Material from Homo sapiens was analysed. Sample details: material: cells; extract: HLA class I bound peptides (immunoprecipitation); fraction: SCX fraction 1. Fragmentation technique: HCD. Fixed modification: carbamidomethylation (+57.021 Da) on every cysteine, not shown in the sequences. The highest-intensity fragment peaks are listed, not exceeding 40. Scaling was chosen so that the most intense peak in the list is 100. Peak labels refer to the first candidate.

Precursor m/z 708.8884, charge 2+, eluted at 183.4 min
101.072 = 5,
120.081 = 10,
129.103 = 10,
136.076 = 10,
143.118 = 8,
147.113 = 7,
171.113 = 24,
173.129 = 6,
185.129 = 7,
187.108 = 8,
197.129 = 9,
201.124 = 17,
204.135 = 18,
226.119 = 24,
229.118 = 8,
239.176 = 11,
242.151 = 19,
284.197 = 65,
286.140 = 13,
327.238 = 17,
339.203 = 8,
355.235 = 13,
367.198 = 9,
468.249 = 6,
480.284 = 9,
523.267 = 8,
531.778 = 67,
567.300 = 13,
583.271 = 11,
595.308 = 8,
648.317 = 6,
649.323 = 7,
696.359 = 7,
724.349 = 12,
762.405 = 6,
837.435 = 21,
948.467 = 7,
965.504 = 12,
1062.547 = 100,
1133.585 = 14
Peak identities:
147.113,y1 +K
204.135,y2 +G
367.198,y3 +Y
480.284,y4 +L
595.308,y5 +D
724.349,y6 +Q[+0.9840]
837.435,y7 +I
965.504,y8 +Q
1062.547,y9 +P
531.778,y9^2
1133.585,y10 +A
567.300,y10^2
171.113,b2 +LG
284.197,b3 +L
355.235,b4 +A
129.103,y1-H2O
187.108,y2-NH3
948.467,y8-NH3
523.267,y9-NH3^2
143.118,a2
327.238,a4
185.129,internal-LA
201.124,internal-DL-CO
226.119,internal-PQ
229.118,internal-DL
242.151,internal-QI
339.203,internal-PQI
468.249,internal-PQIQ[+0.9840]
583.271,internal-PQIQ[+0.9840]D
696.359,internal-PQIQ[+0.9840]DL
101.072,immonium Q
136.076,immonium Y
Peptide: LGLAPQIQ[+0.9840]DLYGK [confident, 99%]
Modifications: deamidation on Q8
Formula: C65H105N15O20
Precursor error: -2.7 ppm
Backbone bonds with an ion: 11 of 12
Taxon: Homo sapiens
Precursor neutral mass: 1415.762 Da
Order not fixed by the main ion series: L1-G2